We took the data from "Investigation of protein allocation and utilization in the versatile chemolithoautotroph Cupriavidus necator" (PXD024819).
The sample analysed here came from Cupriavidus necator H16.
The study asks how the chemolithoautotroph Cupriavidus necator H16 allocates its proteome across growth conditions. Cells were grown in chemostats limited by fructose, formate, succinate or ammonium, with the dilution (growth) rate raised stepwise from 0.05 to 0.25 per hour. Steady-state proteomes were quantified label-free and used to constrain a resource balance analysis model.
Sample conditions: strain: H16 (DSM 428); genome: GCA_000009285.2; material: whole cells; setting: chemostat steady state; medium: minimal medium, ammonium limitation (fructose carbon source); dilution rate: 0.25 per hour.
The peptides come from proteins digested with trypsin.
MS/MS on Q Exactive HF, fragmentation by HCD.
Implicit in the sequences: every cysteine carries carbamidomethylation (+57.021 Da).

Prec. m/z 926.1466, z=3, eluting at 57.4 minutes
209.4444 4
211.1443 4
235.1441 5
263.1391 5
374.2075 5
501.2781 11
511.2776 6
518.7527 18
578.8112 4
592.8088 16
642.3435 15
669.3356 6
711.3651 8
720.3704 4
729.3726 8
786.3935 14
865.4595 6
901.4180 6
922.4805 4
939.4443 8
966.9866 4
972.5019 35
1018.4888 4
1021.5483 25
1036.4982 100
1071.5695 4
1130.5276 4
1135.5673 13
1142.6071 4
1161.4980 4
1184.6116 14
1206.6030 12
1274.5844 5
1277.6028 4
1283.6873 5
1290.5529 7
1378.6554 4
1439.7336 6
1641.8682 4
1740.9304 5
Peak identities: 939.4443 -> y9, 1036.4982 -> y10 +P, 518.7527 -> y10++, 1135.5673 -> y11 +V, 1206.6030 -> y12 +A, 669.3356 -> b6, 865.4595 -> b8 +PV, 922.4805 -> b9 +G, 1021.5483 -> b10 +V, 511.2776 -> b10++, 1184.6116 -> b11 +Y, 592.8088 -> b11++, 1283.6873 -> b12 +V, 642.3435 -> b12++, 729.3726 -> b14++ +SS, 1641.8682 -> b16 +LA, 1740.9304 -> b17 +V, 972.5019 -> y10-CH4SO, 1018.4888 -> y10-H2O, 1071.5695 -> y11-CH4SO, 1142.6071 -> y12-CH4SO, 1439.7336 -> b14-H2O, 720.3704 -> b14-H2O++, 235.1441 -> internal VY-CO, 263.1391 -> internal VY
Proposed peptides:
1. GFVLHDPVGVYVSSLAVPGGLEM[Oxidation]TTSK (90%)
Modifications: oxidation on M23; Molecular formula: C125H198N30O39S; Cleavages seen: 11 of 26; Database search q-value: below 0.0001; Stretches of unproven order: G1-D6, P7-V8, G19-K27